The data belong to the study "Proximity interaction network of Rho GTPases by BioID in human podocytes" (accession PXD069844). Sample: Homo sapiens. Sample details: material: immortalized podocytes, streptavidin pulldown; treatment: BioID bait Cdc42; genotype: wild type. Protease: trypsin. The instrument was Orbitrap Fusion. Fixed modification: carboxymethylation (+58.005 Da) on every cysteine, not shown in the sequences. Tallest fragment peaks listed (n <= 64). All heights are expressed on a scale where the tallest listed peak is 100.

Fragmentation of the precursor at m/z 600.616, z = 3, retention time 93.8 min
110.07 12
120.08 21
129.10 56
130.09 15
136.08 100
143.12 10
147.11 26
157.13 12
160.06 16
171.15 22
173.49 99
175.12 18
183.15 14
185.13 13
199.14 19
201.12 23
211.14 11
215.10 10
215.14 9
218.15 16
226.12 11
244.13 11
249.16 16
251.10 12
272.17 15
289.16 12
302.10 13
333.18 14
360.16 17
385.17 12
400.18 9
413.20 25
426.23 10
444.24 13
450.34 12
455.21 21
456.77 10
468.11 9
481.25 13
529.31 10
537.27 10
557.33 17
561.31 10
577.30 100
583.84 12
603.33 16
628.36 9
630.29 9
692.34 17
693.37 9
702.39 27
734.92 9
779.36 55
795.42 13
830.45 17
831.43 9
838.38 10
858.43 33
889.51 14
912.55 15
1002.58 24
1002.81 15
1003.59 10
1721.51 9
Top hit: DKVTIADDYSDPFDAK
Estimated confidence: 99%
Mods: none | Formula: C79H118N18O30 | Calculated monoisotopic mass: 1798.8261 Da | Protein's organism: Homo sapiens | Observed mass: 1798.826 Da
What each peak is: 120.08: immonium F | 129.10: y1-H2O | 130.09: y1-NH3 | 136.08: immonium Y | 147.11: y1 | 201.12: y2-NH3 | 218.15: y2 | 226.12: b2-H2O | 244.13: b2 | 289.16: y5++ | 302.10: int. ADD | 333.18: y3 | 360.16: int. DPF | 444.24: b4 | 557.33: b5 | 577.30: y5 | 692.34: y6 | 779.36: y7 | 858.43: b8